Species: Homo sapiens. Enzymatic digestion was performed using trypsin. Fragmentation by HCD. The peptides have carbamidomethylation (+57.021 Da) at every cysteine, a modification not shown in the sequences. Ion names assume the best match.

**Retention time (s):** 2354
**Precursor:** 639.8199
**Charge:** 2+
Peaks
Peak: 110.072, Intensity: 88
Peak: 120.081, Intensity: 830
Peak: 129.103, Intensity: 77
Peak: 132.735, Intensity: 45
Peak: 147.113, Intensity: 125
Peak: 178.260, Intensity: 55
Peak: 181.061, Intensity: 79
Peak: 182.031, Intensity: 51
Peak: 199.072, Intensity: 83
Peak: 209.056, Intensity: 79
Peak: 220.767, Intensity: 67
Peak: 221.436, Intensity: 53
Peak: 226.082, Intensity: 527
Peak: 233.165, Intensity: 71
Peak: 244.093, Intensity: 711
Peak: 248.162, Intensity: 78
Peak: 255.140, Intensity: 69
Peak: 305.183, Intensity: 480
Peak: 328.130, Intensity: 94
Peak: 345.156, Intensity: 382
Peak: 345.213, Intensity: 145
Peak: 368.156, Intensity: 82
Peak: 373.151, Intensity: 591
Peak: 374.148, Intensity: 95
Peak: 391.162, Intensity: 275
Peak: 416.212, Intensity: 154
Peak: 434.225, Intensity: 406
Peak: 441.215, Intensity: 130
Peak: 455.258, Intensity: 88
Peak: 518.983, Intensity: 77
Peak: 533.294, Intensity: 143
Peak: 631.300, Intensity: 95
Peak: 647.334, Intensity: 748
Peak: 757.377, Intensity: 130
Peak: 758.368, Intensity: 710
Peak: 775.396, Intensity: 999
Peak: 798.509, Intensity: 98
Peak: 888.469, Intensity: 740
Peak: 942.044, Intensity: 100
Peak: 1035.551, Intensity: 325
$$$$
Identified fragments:
y1 +K: 147.113
y2 +T: 248.162
y3 +G: 305.183
y4 +E: 434.225
y5 +V: 533.294
y6 +N: 647.334
y7 +Q: 775.396
y9 +FL: 1035.551
b2 +Q(+0.98)N: 244.093
b3 +F: 391.162
y1-H2O: 129.103
y4-H2O: 416.212
y7-NH3: 758.368
b2-H2O: 226.082
b3-H2O: 373.151
Imm-F: 120.081
Candidates:
1) Q(+0.98)NFLQNVEGTK (good)
2) QN(+0.98)FLQNVEGTK (speculative)
Positional isomers that this scan does not fully resolve.
Modified residues: deamidation on Q1
Molecular formula: C55H87N15O20
Theoretical neutral mass: 1277.6252 Da
Matched intensity: 71%
Bonds covered: 9 of 10
Taxon: Homo sapiens
Measured neutral mass: 1277.625 Da
Residues the ladder does not order: Q1-N2